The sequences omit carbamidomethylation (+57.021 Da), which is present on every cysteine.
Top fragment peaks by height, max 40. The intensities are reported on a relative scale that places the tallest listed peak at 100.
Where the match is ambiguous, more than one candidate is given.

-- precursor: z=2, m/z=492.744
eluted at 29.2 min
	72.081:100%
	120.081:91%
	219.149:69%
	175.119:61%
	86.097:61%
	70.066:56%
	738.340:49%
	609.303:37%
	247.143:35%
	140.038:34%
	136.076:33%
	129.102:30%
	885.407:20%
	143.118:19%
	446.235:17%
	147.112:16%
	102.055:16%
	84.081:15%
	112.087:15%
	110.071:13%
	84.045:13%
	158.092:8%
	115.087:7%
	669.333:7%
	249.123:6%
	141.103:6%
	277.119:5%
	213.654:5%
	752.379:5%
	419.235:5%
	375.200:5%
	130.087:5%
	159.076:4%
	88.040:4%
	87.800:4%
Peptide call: VFEYAAER, 99%
Modified residues: none | Monoisotopic mass: 983.4712 Da | Share of listed intensity explained: 66% | Neutral mass: 983.473 Da | Residues the ladder does not order: A6-E7
Matched peaks: 72.081 imm(V) | 84.045 imm(E-H2O) | 102.055 imm(E) | 112.087 imm(R-NH3) | 120.081 imm(F) | 136.076 imm(Y) | 158.092 y1-NH3 | 175.119 y1 | 219.149 a2 | 247.143 b2 | 249.123 int. FE-CO | 277.119 int. FE | 375.200 y3 | 446.235 y4 | 609.303 y5 | 738.340 y6 | 885.407 y7

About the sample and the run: The sample derives from Microbacterium sp. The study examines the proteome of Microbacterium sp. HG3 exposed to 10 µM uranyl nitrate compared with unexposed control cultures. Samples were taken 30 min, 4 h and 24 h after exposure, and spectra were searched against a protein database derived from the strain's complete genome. The sample: strain: HG3. Protein digestion was performed with trypsin. Mass spectrometer used: Q Exactive HF.